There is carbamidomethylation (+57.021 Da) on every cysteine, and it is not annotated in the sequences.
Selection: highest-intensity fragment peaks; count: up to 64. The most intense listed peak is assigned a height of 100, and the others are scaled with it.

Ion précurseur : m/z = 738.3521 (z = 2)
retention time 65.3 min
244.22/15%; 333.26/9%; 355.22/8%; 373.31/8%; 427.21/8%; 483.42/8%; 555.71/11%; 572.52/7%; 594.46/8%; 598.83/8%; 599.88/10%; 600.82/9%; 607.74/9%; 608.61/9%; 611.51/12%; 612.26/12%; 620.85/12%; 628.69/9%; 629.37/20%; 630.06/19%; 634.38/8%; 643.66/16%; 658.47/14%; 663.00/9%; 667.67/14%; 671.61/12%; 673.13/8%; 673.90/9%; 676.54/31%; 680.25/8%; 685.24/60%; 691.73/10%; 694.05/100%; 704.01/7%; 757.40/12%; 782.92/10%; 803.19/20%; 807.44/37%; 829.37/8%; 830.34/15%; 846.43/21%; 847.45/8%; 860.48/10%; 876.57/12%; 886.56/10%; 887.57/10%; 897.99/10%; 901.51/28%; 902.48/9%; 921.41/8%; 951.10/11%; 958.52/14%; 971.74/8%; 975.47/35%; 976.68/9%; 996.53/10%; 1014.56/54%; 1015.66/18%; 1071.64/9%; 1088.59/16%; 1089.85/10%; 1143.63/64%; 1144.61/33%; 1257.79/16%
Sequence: ATSQLEDRIENEA (99%)
Modifications: none | Chemical formula: C59H98N18O26 | Theoretical neutral mass: 1474.6900 Da | Matched intensity: 44% | Backbone bonds with an ion: 7 of 12 | Protein's organism: Schizosaccharomyces pombe | Stretches of unproven order: A1-Q4, D7-R8, E12-A13
Annotation: 694.05: b12++ or y12-H2O++, 1143.63: b10, 1014.56: b9, 975.47: y8, 1144.61: b10 isotope, 901.51: b8, 846.43: y7, 629.37: b11++, 1015.66: b9 isotope, 1257.79: b11, 1088.59: y9, 612.26: b6-H2O, 996.53: b9-H2O, 333.26: y3, 902.48: b8 isotope, 847.45: y7 isotope, 829.37: y7-NH3, 572.52: b10++

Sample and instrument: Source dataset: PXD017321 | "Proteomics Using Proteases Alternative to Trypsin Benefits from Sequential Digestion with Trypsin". Origin (species): Schizosaccharomyces pombe OY26. The sample: strain: oy26; material: whole cell lysate; extract: in-gel digest with GluC. Enzyme used for proteolysis: Glu-C. Peptides were fragmented with CID and the spectra were recorded on LTQ Orbitrap Elite. Fragment m/z values are accurate only to about 0.5.